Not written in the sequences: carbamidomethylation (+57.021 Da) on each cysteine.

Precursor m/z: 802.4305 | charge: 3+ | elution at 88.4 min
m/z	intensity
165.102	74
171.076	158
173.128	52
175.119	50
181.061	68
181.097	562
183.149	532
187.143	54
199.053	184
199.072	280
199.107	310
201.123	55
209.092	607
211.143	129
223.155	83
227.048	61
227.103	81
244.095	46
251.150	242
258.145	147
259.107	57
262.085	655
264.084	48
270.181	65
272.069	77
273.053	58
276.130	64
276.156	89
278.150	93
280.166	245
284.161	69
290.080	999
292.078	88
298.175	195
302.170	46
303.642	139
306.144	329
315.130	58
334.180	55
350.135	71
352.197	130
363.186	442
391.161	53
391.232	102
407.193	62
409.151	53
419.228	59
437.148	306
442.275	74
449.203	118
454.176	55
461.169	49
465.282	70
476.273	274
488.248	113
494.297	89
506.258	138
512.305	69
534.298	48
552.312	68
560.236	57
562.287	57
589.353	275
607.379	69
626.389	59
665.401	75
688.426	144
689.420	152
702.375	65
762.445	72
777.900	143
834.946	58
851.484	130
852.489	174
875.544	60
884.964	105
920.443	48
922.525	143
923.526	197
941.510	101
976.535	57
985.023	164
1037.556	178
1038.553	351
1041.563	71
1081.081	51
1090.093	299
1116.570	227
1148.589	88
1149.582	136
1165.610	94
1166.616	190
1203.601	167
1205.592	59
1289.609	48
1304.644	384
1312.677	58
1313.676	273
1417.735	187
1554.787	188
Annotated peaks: [(276.156, "y2 +EK"), (407.193, "y3 +M"), (920.443, "y7"), (1116.570, "y9 +PV"), (1203.601, "y10 +S"), (1304.644, "y11 +T"), (1417.735, "y12 +L"), (1554.787, "y13 +H"), (777.900, "y13++"), (884.964, "y15++ +TI"), (941.510, "y16++ +L"), (985.023, "y17++ +S"), (1041.563, "y18++ +L"), (1090.093, "y19++ +P"), (227.103, "b2 +EP"), (851.484, "b8"), (258.145, "y2-H2O"), (1081.081, "y19-H2O++"), (209.092, "b2-H2O"), (306.144, "b3-H2O"), (419.228, "b4-H2O"), (506.258, "b5-H2O"), (199.107, "a2"), (280.166, "internal PLS-H2O"), (284.161, "internal SPV"), (298.175, "internal PLS"), (302.170, "internal SLT"), (352.197, "internal TIH"), (465.282, "internal LTIH"), (512.305, "internal PLSLT")]
Candidate: EPPLSLTIHLTSPVVREEMEK
Confidence in the match: 0.99
Other contenders: -
Elemental formula: C106H177N27O34S
Bonds covered: 13 of 20
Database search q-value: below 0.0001
From protein: Interleukin enhancer-binding factor 3 (ILF3, Q12906)
Location: 162-182
Protein's organism: Homo sapiens
Observed mass: 2404.270 Da
Order not fixed by the main ion series: E1-P2, T7-I8, P13-V14, V15-E18, E20-K21

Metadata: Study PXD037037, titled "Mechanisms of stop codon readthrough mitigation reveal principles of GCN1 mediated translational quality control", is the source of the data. The study's record names Caenorhabditis elegans and Homo sapiens. Proteolytic enzyme: trypsin. MS instrument: Q Exactive HF | fragmentation: HCD.